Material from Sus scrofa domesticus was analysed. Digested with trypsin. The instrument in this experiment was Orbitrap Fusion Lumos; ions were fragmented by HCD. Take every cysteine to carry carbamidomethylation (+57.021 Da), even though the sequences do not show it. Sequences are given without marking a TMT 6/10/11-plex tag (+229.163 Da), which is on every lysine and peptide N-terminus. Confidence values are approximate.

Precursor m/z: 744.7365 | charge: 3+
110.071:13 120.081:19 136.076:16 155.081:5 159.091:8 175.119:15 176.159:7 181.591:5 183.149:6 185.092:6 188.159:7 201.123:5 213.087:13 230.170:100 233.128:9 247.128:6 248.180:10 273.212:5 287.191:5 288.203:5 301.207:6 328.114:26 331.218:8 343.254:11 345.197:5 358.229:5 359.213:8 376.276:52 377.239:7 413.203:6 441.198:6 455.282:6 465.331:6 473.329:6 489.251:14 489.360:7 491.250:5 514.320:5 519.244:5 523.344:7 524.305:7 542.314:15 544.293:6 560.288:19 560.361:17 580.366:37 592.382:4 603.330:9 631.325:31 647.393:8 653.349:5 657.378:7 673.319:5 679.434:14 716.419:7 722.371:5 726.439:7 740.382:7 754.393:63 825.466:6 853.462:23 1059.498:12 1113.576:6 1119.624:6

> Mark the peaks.
y1 +K 376.28 | y2 +F 523.34 | y3 +G 580.37 | y4 +V 679.43 | y8 1119.62 | b1 +G 287.19 | b3 +PA 455.28 | b4 +S 542.31 | b6 +PD 754.39 | b7 +V 853.46 | b9 +PY 1113.58 | b4-H2O 524.31 | a4 514.32 | a7 825.47 | internal PDD 328.11 | internal PDDL 441.20 | immonium F 120.08 | immonium Y 136.08 | whole tag 230.17

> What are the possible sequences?
GPASPDVPYPDDLVGFK [0.99]

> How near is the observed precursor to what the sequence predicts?
Computed m/z 744.7366, giving -0.1 ppm error.

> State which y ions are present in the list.
y1, y2, y3, y4 and y8.

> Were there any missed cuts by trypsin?
None were missed.

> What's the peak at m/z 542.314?
The peak at m/z 542.314 comes from b4, that is, the first 4 residues (GPAS), charge 1+.